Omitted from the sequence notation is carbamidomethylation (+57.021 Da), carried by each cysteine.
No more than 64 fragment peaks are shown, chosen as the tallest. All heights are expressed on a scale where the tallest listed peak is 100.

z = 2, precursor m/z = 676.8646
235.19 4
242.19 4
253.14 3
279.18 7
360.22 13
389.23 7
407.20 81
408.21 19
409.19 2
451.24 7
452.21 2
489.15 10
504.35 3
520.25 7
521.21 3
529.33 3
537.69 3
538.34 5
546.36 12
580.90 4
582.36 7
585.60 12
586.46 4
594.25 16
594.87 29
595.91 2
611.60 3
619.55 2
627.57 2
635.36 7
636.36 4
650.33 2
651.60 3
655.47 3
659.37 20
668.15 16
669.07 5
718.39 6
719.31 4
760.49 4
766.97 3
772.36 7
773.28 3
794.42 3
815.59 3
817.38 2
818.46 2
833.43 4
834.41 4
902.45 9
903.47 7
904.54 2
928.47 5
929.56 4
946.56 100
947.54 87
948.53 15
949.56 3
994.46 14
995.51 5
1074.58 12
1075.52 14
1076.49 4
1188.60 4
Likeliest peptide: VTHIPSPTLPGSF
Assignment confidence: secure
Modifications: none; Molecular formula: C63H97N15O18; Share of listed intensity explained: 45%; Backbone bonds with an ion: 6 of 12; Protein match: Protocadherin Fat 4 (FAT4, Q6V0I7); Location: 2472-2484; Protein's organism: Homo sapiens; Precursor neutral mass: 1351.715 Da; Residues whose order the peaks leave open: V1-I4, P5-S6, P7-T8, P10-G11
Ions assigned: {"b9": 946.56, "y4": 407.20, "y4 isotope": 408.21, "b12++": 594.25, "parent-H2O++": 668.15, "y9": 902.45, "y5": 520.25, "y4-H2O": 389.23, "b6": 635.36, "b4": 451.24, "y7": 718.39, "b9-H2O": 928.47, "b8": 833.43, "y2-H2O": 235.19, "y7 isotope": 719.31, "y2": 253.14, "y5 isotope": 521.21, "b4 isotope": 452.21}

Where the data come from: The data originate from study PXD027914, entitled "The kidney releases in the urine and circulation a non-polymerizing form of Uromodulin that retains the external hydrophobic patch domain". Material from Homo sapiens was analysed. The protease here was chymotrypsin. Fragmentation used: CID. Fragment m/z values are accurate only to about 0.5.